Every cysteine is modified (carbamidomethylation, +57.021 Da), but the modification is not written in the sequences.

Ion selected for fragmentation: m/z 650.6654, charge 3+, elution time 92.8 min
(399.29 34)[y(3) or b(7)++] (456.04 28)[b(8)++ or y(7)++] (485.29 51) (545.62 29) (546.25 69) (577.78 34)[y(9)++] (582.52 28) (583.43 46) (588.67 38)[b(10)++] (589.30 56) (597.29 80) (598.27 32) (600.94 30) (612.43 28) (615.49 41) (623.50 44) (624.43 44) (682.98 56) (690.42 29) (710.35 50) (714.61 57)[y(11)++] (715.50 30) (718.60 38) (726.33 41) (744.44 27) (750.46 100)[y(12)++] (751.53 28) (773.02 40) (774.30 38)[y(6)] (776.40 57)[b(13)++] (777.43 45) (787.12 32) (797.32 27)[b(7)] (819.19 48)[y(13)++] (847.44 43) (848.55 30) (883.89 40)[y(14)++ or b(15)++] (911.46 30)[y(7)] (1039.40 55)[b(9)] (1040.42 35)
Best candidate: ALEHAFQLEHIM[+15.9949]DLTR[+10.0083], probability 0.99
Mods: oxidation on M12 and a heavy SILAC label on R16
Theoretical neutral mass: 1948.9705 Da
Precursor error: +2.0 ppm
Share of listed intensity explained: 35%
Protein match: Cytoplasmic dynein 1 heavy chain 1 (DYNC1H1, Q14204)
Protein positions: 2436-2451
Taxon: Homo sapiens
Neutral mass: 1948.974 Da
Order taken from the database: A1-E3, F6-Q7, L8-E9, I11-D13, L14-R16

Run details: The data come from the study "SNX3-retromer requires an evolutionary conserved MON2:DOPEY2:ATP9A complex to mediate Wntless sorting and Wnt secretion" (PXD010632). This sample is of Homo sapiens origin. Conditions of this sample: strain: RPE-1; material: cell lysate; extract: GFP nanotrap immunoprecipitation; silac channels: GFP (light), GFP-SNX3 (medium), GFP-SNX12 (heavy). Digested with trypsin. Instrument and fragmentation method: LTQ Orbitrap Velos, CID. Expect fragment mass errors of up to 0.5 m/z.